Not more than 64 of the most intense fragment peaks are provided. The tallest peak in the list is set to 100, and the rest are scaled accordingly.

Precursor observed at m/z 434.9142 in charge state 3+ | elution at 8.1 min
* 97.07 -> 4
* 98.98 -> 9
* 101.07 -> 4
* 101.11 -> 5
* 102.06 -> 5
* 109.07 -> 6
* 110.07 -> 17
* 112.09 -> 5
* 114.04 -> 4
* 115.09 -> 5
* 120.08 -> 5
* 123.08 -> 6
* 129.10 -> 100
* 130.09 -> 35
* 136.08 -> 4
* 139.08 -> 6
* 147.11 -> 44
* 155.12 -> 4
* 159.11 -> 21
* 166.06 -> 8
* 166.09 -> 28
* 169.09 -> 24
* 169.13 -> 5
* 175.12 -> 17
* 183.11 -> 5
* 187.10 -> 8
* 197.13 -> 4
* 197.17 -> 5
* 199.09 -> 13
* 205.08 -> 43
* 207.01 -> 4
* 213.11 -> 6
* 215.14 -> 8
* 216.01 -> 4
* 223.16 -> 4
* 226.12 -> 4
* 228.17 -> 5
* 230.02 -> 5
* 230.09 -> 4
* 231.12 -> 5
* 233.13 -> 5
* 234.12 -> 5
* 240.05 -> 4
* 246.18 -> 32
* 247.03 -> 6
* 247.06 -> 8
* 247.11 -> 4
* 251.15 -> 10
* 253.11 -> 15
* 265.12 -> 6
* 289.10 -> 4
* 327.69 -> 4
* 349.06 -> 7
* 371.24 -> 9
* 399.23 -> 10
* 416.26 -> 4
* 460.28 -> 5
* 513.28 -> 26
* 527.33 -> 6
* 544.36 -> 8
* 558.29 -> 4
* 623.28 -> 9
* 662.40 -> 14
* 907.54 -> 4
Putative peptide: KLEESGAKVDVK 0.90
Modified residues: none | Explained intensity: 33% | Source protein: Multifunctional fusion protein (rplJL, A0A0K2G9H7) | Organism: Nitrospira moscoviensis | Observed mass: 1301.721 Da
Assignments: y_1 = 147.11, y_2 = 246.18, y_4 = 460.28, y_1-H2O = 129.10, y_1-NH3 = 130.09, y_2-H2O = 228.17, a_1 = 101.11, imm. E = 102.06

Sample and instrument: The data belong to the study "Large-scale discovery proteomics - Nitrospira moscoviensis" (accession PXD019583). The sample material stems from Nitrospira moscoviensis. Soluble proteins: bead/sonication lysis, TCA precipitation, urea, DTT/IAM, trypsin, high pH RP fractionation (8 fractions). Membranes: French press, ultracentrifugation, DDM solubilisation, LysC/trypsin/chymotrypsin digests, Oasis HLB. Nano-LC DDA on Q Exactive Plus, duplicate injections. Sample conditions: strain: M-1; genome: NZ_CP011801.1; material: cells; medium: NOB mineral salts medium with nitrite; setting: membrane bioreactor, steady state; extract: membrane protein fraction (DDM solubilised). Peptides were produced with trypsin as the protease.